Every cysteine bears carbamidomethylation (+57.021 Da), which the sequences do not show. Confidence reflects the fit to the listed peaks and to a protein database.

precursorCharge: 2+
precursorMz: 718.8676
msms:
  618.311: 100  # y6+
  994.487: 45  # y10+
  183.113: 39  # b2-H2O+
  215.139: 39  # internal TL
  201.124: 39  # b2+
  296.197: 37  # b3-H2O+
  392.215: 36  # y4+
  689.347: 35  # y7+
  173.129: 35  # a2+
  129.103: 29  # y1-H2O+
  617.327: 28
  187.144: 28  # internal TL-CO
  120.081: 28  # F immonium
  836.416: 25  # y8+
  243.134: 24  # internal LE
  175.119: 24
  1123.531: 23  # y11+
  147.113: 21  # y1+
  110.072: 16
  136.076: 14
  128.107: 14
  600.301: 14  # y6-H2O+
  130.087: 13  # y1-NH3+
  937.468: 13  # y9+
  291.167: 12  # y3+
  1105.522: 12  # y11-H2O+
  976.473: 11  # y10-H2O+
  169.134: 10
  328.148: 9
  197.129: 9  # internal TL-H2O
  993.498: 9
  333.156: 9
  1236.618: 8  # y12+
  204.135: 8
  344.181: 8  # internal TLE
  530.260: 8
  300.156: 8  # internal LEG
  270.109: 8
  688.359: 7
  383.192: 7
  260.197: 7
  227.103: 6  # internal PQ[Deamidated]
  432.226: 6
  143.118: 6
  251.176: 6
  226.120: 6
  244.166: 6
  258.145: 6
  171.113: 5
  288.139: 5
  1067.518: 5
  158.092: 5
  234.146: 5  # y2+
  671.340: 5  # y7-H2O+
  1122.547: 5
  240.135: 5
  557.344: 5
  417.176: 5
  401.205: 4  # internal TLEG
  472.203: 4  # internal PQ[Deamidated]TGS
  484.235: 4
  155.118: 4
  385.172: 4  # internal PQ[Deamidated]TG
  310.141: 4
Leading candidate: VTLEGTFAPQ[Deamidated]TGSK (very high)
Formula: C63H101N15O23 | Theoretical neutral mass: 1435.7195 Da | Precursor mass error: +0.8 ppm | Matched intensity: 73% | Cleavages seen: 11 of 13 | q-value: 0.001 | Measured neutral mass: 1435.721 Da | Stretches of unproven order: V1-T2, P9-Q10

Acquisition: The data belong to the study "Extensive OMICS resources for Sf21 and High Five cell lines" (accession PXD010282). The study covers Spodoptera frugiperda and Trichoplusia ni. The sample: strain: Sf21; material: cells; extract: tryptic peptides, high pH reversed-phase prefractionated; method: MaxQuant Andromeda peak list, HCD FTMS. enzyme=trypsin. Note that fragments of known charge are reported as if singly charged.